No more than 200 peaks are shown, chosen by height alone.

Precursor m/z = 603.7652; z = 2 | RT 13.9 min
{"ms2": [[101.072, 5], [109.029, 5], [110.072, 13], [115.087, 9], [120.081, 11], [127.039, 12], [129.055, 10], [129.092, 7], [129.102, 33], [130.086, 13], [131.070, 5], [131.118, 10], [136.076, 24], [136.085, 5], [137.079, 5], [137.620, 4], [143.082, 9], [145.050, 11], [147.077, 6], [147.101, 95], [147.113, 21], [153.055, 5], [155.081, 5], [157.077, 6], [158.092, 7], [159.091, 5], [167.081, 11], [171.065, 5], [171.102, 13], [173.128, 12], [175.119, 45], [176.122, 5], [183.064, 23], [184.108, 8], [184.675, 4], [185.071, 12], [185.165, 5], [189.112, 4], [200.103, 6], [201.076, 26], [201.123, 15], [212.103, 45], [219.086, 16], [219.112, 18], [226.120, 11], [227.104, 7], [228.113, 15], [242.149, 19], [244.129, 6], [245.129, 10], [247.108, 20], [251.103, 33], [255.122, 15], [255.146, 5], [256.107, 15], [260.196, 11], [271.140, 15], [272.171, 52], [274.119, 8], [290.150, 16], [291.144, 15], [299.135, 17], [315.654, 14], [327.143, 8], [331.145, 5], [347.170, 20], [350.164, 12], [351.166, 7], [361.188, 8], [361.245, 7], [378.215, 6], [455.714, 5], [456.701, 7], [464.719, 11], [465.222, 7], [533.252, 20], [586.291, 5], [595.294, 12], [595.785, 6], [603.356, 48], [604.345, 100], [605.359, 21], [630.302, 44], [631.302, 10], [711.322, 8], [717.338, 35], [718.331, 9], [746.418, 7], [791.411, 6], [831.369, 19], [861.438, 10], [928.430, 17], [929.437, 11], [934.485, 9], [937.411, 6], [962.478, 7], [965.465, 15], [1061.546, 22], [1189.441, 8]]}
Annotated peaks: y1 175.119, y4 533.252, y5 630.302, y5 2+ 315.654, y6 717.338, y8 928.430, y8 2+ 464.719, y1-NH3 158.092, y6-H2O 2+ 350.164, y8-H2O 2+ 455.714, a2 251.103, int. PNS 299.135, Y immonium 136.076, Y immonium M+1 137.079, y1 M+1 176.122, y8 2+ M+1 465.222, y5 M+1 631.302, y8 M+1 929.437
Call: DYPNSPPTC[Carbamidomethyl]R (confidence 99%)
Mods: carbamidomethylation on C9
Precursor mass error: +1.9 ppm
Share of listed intensity explained: 22%
Backbone bonds with an ion: 5 of 9
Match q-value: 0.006
Observed mass: 1205.516 Da
Residues the ladder does not order: D1-Y2, P3-N4, P7-C9

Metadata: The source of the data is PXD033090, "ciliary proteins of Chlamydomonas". The sample analysed here came from Chlamydomonas reinhardtii. Protease for the digest: trypsin. Spectra were recorded on Q Exactive HF using HCD fragmentation.